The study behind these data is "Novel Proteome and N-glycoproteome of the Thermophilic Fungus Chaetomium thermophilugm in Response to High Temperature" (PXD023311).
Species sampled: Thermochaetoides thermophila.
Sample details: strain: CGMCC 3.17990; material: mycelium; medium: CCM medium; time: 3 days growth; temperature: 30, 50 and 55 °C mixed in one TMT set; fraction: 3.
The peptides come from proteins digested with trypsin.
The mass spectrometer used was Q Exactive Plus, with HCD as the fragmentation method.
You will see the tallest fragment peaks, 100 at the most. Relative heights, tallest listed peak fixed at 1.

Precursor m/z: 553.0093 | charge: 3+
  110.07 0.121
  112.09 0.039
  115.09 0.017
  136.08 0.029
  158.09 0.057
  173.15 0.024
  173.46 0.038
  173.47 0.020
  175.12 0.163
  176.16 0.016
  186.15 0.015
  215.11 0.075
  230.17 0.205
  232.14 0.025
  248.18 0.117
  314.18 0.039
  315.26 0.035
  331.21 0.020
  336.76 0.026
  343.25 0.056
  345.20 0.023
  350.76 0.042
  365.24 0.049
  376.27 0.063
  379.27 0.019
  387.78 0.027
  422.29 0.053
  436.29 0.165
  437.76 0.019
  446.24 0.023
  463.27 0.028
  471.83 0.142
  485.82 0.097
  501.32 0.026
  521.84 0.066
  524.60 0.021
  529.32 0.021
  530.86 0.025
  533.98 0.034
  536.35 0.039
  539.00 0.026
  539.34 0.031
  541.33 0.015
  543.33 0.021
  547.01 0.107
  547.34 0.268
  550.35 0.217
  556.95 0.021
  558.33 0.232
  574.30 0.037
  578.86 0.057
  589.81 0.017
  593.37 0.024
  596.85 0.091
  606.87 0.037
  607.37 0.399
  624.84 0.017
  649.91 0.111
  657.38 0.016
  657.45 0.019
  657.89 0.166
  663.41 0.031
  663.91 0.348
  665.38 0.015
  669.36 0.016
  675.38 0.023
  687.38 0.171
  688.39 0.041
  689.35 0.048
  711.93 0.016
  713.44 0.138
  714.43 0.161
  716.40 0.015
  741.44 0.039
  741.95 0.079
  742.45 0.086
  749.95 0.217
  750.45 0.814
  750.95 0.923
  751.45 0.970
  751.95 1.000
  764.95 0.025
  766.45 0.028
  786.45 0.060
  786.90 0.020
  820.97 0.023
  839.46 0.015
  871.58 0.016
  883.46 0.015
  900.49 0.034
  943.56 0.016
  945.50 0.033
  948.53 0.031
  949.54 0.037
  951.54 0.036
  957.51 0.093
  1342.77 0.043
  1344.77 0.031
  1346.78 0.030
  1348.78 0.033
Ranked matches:
1. [TMT6plex]-LK[TMT6plex]GNVEGGIVGR - 0.99
PTMs: a TMT 6/10/11-plex tag on the N-terminus and a TMT 6/10/11-plex tag on K2
Calculated monoisotopic mass: 1656.0088 Da
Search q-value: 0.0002
Species: Chaetomium thermophilum
Fragment annotation: 175.12 y1; 232.14 y2; 331.21 y3; 501.32 y5; 558.33 y6; 687.38 y7; 786.45 y8; 900.49 y9; 957.51 y10; 657.89 y11(2+); 343.25 b1; 350.76 b2(2+); 379.27 b3(2+); 871.58 b4; 436.29 b4(2+); 485.82 b5(2+); 550.35 b6(2+); 578.86 b7(2+); 607.37 b8(2+); 663.91 b9(2+); 713.44 b10(2+); 741.95 b11(2+); 158.09 y1-17; 215.11 y2-17; 314.18 y3-17; 669.36 y7-18; 883.46 y9-17; 315.26 a1; 547.01 parent-18(3+); 547.34 parent-17(3+); 112.09 imm(R-17); 230.17 cleaved tag; 742.45 b11(2+) M+1